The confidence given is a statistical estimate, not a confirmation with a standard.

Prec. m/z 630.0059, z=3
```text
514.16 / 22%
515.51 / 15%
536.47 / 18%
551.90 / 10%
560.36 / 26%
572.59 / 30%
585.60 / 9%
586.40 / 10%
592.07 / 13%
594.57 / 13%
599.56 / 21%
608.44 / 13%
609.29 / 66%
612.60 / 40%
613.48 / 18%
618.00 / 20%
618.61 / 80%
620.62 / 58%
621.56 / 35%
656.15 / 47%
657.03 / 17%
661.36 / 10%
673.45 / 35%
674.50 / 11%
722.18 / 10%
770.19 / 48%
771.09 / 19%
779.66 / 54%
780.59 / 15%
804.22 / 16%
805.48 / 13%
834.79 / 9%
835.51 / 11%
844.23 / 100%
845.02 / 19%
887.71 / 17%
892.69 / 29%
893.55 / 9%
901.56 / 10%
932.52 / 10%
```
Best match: NSEDQATIKDILTVVNK
Certainty: 99%
Other possibilities: none close
PTMs: none; Formula: C80H138N22O30; Precursor mass error: +0.5 ppm; Matched intensity: 29%; Backbone bonds with an ion: 9 of 16; Neutral mass: 1886.996 Da
Annotation: 560.36 (y5), 673.45 (y6), 901.56 (y8), 515.51 (y9^2+), 722.18 (y13^2+), 779.66 (y14^2+), 844.23 (y15^2+), 887.71 (y16^2+), 551.90 (b10^2+), 608.44 (b11^2+), 674.50 (y6 isotope)

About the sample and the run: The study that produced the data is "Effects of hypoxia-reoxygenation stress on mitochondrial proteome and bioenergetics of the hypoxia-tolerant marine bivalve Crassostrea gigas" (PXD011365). The sample is from Magallana gigas. The proteins underwent trypsin digestion. Fragments were measured at unit resolution, so match them within 0.5 m/z.